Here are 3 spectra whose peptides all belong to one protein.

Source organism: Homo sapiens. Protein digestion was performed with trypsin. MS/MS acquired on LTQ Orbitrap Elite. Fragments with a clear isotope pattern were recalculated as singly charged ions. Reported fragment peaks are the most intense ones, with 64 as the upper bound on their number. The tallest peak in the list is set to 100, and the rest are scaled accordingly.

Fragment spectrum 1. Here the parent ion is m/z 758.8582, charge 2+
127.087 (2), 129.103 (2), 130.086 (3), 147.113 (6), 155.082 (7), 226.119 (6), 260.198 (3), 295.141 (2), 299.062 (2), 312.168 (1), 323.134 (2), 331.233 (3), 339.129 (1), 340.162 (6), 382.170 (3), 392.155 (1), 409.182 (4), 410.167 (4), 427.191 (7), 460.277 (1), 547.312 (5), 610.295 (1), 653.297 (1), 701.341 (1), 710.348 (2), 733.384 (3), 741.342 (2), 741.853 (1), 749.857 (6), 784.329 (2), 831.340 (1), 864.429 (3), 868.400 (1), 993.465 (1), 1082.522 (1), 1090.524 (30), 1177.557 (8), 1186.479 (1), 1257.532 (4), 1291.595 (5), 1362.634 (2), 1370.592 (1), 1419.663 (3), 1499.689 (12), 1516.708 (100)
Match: PGANSPEMWSEAIK (99%)
Marked peaks: y1 (147.113); y2 (260.198); y3 (331.233); y4 (460.277); y5 (547.312); y6 (733.384); y7 (864.429); y8 (993.465); y9 (1090.524); y10 (1177.557); y11 (1291.595); y12 (1362.634); y13 (1419.663); b2 (155.082); b3 (226.119); b4 (340.162); b5 (427.191); b7 (653.297); b8 (784.329); b11 (1186.479); b12 (1257.532); b13 (1370.592); y1-H2O (129.103); y1-NH3 (130.086); b4-NH3 (323.134); b5-H2O (409.182); b5-NH3 (410.167); a2 (127.087); a4 (312.168); p-H2O++ (749.857); p (1516.708)

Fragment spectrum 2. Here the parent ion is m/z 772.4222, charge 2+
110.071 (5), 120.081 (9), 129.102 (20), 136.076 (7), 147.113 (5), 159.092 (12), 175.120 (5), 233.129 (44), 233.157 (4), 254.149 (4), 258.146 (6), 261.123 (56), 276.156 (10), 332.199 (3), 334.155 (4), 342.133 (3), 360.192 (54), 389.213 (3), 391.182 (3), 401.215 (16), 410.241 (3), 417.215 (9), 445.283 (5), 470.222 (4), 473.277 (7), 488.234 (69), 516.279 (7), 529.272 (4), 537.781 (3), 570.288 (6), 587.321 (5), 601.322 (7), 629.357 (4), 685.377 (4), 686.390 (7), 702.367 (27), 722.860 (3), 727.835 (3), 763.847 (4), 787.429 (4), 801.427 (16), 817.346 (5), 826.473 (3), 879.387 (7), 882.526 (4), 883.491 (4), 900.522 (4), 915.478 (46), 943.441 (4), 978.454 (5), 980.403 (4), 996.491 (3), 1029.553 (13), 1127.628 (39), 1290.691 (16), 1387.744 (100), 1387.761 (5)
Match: GVPYVINVTLPDEK (99%)
Marked peaks: y1 (147.113); y2 (276.156); y3 (391.182); y4 (488.234); y5 (601.322); y6 (702.367); y7 (801.427); y7++ (401.215); y8 (915.478); y10 (1127.628); y11 (1290.691); y12 (1387.744); b3 (254.149); b4 (417.215); b5 (516.279); b6 (629.357); y2-H2O (258.146); y4-H2O (470.222); y12-H2O++ (685.377); a2 (129.102); int. PY-CO (233.129); int. PY (261.123); int. VPY (360.192); int. PYVI (473.277); int. PYVIN (587.321); int. PYVINV (686.390); imm(Y) (136.076)

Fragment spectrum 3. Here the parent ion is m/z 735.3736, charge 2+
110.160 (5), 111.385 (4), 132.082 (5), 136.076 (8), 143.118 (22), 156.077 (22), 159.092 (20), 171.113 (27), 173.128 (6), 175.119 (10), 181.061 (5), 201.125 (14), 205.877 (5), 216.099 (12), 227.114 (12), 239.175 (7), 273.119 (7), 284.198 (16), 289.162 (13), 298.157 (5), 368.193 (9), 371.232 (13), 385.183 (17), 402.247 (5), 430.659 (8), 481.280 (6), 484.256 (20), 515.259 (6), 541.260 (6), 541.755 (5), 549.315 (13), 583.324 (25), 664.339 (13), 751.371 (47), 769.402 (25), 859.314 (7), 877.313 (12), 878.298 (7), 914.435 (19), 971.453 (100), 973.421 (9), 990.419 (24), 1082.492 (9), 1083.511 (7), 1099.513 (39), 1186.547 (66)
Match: GLLSQGYSDFINR (99%)
Marked peaks: y1 (175.119); y2 (289.162); y3 (402.247); y4 (549.315); y5 (664.339); y6 (751.371); y7 (914.435); y8 (971.453); y9 (1099.513); y10 (1186.547); b2 (171.113); b3 (284.198); b4 (371.232); y9-NH3 (1082.492); y9-H2O++ (541.260); y9-NH3++ (541.755); b5-H2O (481.280); a2 (143.118); int. LS-CO (173.128); int. LS (201.125); int. SQ (216.099); int. SQG (273.119); imm(Y) (136.076)

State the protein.
ATP-dependent RNA helicase DDX1 (DDX1, Q92499).

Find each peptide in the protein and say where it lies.
GLLSQGYSDFINR (374-386), PGANSPEMWSEAIK (477-490), GVPYVINVTLPDEK (583-596).

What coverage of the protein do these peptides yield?
41 of 740 residues, which is 6%.